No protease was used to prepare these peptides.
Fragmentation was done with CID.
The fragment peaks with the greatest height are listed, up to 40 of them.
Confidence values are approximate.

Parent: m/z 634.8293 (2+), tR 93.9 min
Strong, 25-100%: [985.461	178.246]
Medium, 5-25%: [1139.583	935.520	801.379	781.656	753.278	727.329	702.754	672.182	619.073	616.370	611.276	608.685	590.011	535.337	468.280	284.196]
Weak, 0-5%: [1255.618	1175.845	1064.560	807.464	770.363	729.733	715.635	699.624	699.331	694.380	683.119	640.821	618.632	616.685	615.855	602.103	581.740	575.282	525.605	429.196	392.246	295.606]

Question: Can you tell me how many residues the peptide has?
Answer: 11 residues.

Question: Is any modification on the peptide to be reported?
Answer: No reportable modification.

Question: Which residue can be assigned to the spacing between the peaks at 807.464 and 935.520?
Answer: Observed difference: 128.056. Matching residue: glutamine (Q). Residue mass: 128.059.

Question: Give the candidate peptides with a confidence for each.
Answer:
- GLIPSPELQEW (almost certain, 99%)

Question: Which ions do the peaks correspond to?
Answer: y8 985.461 | y6 801.379 | b3 284.196 | b5 468.280 | b9 935.520 | b8 807.464 | b7 694.380 | b10 1064.560 | y4 575.282

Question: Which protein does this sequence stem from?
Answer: 55 kDa erythrocyte membrane protein (MPP1, Q00013), residues 216 to 226; number of other genes with the same peptide: 1.